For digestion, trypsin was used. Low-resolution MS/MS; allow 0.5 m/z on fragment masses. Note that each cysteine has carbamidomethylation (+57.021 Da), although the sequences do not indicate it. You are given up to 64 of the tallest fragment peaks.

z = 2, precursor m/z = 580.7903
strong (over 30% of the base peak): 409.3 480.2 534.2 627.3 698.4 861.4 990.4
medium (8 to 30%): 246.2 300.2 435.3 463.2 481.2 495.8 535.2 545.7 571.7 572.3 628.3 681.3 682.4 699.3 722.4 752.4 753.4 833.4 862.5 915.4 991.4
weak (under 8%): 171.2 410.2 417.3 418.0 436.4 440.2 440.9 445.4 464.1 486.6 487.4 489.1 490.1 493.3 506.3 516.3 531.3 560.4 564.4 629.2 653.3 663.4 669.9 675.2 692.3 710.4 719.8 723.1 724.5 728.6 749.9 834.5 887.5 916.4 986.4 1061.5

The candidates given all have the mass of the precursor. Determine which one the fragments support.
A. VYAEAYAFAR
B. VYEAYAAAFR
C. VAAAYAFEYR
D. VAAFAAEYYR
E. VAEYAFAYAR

VAEYAFAYAR, option E. How many b and y ions match? 10 for A, 7 for B, 6 for C, 6 for D and 18 for E.

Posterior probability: 0.99
Assignments: 627.3: y5 | 534.2: b5 | 698.4: y6 | 480.2: y4 | 409.3: y3 | 990.4: y8 | 861.4: y7 | 991.4: y8 iso1 | 628.3: y5 iso1 | 681.3: b6 | 699.3: y6 iso1 | 752.4: b7 | 495.8: y8^2 | 862.5: y7 iso1 | 435.3: a4 | 300.2: b3 | 535.2: b5 iso1 | 463.2: b4 | 246.2: y2 | 571.7: precursor-H2O^2 | 915.4: b8 | 682.4: b6 iso1 | 753.4: b7 iso1 | 481.2: y4 iso1 | 506.3: a5 | 531.3: y9^2 | 516.3: b5-H2O | 1061.5: y9 | 464.1: b4 iso1 | 653.3: a6 | 410.2: y3 iso1 | 663.4: b6-H2O | 887.5: a8 | 171.2: b2 | 916.4: b8 iso1 | 986.4: b9